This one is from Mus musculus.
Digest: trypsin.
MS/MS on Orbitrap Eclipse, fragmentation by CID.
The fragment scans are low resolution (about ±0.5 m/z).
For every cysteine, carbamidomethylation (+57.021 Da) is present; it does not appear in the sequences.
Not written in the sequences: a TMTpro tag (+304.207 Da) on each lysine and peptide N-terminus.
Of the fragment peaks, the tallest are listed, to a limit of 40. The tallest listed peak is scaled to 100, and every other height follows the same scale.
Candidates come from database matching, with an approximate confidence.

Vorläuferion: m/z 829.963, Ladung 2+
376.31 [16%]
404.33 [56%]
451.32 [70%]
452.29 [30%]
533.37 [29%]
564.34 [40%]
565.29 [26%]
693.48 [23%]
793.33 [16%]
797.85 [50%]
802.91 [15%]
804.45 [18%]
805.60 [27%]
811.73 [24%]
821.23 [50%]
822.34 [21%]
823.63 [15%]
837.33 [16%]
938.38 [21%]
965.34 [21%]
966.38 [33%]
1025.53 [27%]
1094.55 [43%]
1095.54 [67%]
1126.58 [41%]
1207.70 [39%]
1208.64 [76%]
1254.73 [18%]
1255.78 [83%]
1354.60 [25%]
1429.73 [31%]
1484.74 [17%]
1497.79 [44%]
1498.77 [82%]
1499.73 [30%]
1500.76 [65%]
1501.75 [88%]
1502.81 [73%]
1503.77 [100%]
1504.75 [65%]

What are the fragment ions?
451.32  y1
966.38  y6
1094.55  y7
1207.70  y8
693.48  b3
837.33  b5
1208.64  b8
804.45  y4-H2O
821.23  p-H2O++

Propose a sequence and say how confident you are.
FLQSGPCNK - highly likely; alternatively VETSDEEIK via the M+1 peak - less likely
Another sequence also explains some of the peaks.

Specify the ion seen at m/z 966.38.
mz=966.38; ion=y6; description=the last 6 residues (SGPCNK), charge 1+